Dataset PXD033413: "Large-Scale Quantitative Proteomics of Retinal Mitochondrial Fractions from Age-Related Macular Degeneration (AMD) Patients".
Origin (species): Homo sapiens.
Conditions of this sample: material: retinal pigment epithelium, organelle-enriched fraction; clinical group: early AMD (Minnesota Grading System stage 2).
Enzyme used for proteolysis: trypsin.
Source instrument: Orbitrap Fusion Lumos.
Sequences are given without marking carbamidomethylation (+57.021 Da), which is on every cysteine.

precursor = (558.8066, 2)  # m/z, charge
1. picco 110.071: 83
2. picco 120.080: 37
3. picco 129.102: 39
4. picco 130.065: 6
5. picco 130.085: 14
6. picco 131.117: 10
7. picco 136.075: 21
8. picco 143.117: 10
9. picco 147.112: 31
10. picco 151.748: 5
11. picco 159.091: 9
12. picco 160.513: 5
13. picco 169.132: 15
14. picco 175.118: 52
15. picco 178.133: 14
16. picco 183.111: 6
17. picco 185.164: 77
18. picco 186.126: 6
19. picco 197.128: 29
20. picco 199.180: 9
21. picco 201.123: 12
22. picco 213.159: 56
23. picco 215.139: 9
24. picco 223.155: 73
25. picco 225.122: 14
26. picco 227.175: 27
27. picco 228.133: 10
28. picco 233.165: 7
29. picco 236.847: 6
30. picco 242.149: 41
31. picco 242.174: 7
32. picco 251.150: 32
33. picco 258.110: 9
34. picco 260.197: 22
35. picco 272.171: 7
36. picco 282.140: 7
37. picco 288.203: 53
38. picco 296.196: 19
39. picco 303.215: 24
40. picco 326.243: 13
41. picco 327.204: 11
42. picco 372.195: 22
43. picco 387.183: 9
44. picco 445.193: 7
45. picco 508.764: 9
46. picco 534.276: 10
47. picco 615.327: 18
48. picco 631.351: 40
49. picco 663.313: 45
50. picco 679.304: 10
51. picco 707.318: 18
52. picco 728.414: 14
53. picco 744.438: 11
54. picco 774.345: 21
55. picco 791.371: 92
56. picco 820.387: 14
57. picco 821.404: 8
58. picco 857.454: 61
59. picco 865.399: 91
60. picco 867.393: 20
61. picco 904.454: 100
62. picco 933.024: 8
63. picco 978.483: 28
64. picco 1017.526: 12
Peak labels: y1 at 175.118; a2 at 185.164; b2 at 213.159; y2 at 288.203; b3 at 326.243; y6-H2O^2 at 387.183; y4 at 534.276; y5 at 663.313; y6-NH3 at 774.345; y6 at 791.371; y7 at 904.454; y8 at 1017.526
Matches:
* VLIQEMDLR: 0.99
Mass error: -2.0 ppm
Intensity explained: 34%
Bonds covered: 7 of 8
Protein: Intermembrane lipid transfer protein VPS13A (VPS13A, Q96RL7)
Location: 2706-2714
Protein's organism: Homo sapiens
Order not shown by the fragments: M6-D7